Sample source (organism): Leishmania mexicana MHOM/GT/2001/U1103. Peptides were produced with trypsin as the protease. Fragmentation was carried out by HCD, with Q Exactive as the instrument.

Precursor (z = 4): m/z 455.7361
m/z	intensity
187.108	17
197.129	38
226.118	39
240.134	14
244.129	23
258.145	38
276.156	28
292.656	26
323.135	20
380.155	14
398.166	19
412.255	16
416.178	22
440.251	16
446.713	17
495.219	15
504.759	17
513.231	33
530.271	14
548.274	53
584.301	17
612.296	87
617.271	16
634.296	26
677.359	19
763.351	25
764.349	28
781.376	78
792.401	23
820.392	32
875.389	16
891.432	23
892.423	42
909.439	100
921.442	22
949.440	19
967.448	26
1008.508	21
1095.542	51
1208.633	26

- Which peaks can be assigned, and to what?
  y2 +EK at 276.16, y6 at 781.38, y7 +Q at 909.44, y8 +V at 1008.51, y8^2 at 504.76, y9 +S at 1095.54, y9^2 at 548.27, y10 +I at 1208.63, b4 at 416.18, b5 +P at 513.23, b6 +V at 612.30, y2-H2O at 258.15, y6-NH3 at 764.35, y7-H2O at 891.43, y7-NH3 at 892.42, y7-NH3^2 at 446.71, b4-H2O at 398.17, b5-H2O at 495.22, a6 at 584.30, internal-SV at 187.11, internal-PV at 197.13, internal-DK at 244.13, internal-DKPV at 440.25

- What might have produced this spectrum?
  GDDKPVISVQYRGEEK [0.99]